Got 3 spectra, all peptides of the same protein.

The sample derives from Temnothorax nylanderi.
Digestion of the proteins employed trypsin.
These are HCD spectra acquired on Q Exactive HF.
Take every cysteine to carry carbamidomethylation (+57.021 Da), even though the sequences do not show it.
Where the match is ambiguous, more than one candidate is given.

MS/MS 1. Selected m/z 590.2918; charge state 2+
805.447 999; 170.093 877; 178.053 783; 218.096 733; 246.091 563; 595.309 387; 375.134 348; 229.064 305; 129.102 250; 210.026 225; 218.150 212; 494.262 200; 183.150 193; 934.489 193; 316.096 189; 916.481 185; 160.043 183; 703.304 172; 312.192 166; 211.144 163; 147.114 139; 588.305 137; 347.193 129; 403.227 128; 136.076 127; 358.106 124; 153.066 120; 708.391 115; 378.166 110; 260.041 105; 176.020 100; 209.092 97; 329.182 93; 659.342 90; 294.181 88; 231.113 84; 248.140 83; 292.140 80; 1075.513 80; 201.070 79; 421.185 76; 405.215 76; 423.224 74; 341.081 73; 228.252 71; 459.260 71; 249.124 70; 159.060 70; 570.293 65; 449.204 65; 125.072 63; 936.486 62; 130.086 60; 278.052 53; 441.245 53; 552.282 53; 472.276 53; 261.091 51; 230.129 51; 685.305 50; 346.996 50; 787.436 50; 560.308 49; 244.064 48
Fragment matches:
y1: 147.11
y2: 218.15
y3: 347.19
y4: 494.26
y5: 595.31
y6: 708.39
y7: 805.45
y7++: 403.23
y8: 934.49
b2: 246.09
b3: 375.13
y1-H2O: 129.10
y1-NH3: 130.09
y3-H2O: 329.18
y7-H2O: 787.44
y8-H2O: 916.48
b2-NH3: 229.06
b3-NH3: 358.11
a2: 218.10
int PI-CO: 183.15
int PI: 211.14
int TF-H2O: 231.11
int TF: 249.12
int ME: 261.09
int PIT-H2O: 294.18
int PIT: 312.19
int TFE: 378.17
int TFEA: 449.20
int PITF: 459.26
int PITFE: 588.31
int PITFEA: 659.34
ID: NMEPITFEAK
P(correct): 99%

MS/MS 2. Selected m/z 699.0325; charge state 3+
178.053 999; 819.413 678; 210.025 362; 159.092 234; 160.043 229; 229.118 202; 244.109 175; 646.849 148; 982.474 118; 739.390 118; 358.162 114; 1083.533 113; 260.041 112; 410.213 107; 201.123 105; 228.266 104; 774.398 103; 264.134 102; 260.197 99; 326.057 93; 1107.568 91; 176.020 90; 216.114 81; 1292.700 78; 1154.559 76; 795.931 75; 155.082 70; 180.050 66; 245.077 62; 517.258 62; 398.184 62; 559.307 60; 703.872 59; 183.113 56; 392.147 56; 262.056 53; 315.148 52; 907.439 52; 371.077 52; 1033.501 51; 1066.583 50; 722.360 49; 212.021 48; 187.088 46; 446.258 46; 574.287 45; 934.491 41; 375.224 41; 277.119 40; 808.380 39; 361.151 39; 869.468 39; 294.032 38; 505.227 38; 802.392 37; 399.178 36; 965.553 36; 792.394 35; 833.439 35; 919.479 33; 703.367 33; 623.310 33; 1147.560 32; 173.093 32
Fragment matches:
y2: 260.20
y3: 375.22
y5: 559.31
y8: 965.55
y11: 1292.70
y11++: 646.85
y12++: 703.87
y13++: 739.39
y14++: 795.93
y15++: 869.47
b2: 229.12
b3: 358.16
b4: 505.23
a2: 201.12
ID: LDEFLANPETHRIPSDLK
P(correct): 99%

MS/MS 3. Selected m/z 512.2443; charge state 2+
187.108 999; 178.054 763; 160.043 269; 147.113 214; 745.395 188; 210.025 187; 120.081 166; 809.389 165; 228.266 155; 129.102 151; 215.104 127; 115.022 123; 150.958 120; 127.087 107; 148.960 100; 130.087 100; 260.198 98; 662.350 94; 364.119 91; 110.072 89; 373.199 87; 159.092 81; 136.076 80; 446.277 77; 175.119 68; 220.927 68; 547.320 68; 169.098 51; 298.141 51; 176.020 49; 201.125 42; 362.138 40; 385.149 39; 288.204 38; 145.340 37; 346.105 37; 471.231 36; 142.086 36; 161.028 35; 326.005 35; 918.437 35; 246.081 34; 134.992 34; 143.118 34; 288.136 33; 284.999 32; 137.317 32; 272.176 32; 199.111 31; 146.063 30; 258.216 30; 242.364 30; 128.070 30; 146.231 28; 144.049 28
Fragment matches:
y1: 147.11
y2: 260.20
y3: 446.28
y4: 547.32
y5: 662.35
y6: 809.39
b2: 215.10
b3: 362.14
y1-H2O: 129.10
y1-NH3: 130.09
y6-CH4SO: 745.40
b3-CH4SO: 298.14
a2: 187.11
int M(ox)DT-H2O: 346.11
int M(ox)DT: 364.12
Imm-W: 159.09
ID: DVM(ox)DTWLK
P(correct): 99%

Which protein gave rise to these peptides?
Aminopeptidase N (DBV15_03903, A0A4S2KPJ3, Temnothorax longispinosus).